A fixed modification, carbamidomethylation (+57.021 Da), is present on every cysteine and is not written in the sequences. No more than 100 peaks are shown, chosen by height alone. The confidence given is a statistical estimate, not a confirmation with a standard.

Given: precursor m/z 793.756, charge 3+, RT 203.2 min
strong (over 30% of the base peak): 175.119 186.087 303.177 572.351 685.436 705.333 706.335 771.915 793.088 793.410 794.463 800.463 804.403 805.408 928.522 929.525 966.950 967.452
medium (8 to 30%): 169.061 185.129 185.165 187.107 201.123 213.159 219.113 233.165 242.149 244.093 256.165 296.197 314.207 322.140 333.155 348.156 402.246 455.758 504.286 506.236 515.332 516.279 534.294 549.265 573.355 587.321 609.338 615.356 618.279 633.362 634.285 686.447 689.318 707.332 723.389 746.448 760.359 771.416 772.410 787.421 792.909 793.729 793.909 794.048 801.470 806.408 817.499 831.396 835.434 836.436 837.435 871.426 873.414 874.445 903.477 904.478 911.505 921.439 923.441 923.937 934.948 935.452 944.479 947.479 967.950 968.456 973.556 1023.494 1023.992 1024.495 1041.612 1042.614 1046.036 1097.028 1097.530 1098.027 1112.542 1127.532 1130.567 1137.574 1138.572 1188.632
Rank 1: LVTYGVLAGSTEM(ox)IQDIGLVGAR [high, 99%]
Molecular formula: C104H175N27O34S; Calculated monoisotopic mass: 2378.2515 Da; Explained intensity: 39%; Cleavages seen: 15 of 22; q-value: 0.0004; Stretches of unproven order: L1-V2, Y4-G5, A8-E12, G21-A22
Fragment annotation: 175.119 = y1 +R, 303.177 = y3 +GA, 402.246 = y4 +V, 515.332 = y5 +L, 572.351 = y6 +G, 685.436 = y7 +I, 800.463 = y8 +D, 928.522 = y9 +Q, 1041.612 = y10 +I, 1188.632 = y11 +M(ox), 213.159 = b2 +LV, 314.207 = b3 +T, 534.294 = b5 +YG, 633.362 = b6 +V, 746.448 = b7 +L, 911.505 = y9-NH3, 455.758 = y9-H2O²⁺, 296.197 = b3-H2O, 516.279 = b5-H2O, 615.356 = b6-H2O, 185.165 = a2, 185.129 = int. LA, 201.123 = int. VT, 242.149 = int. IQ, 244.093 = int. QD, 322.140 = int. TYG, 573.355 = y6+i, 801.470 = y8+i, 929.525 = y9+i, 1042.614 = y10+i

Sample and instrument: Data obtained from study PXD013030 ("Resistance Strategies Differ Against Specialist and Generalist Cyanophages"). Sample details: organism: Synechococcus; treatment: cyanophage infection. The enzyme used for digestion was trypsin. Acquisition: HCD on Q Exactive.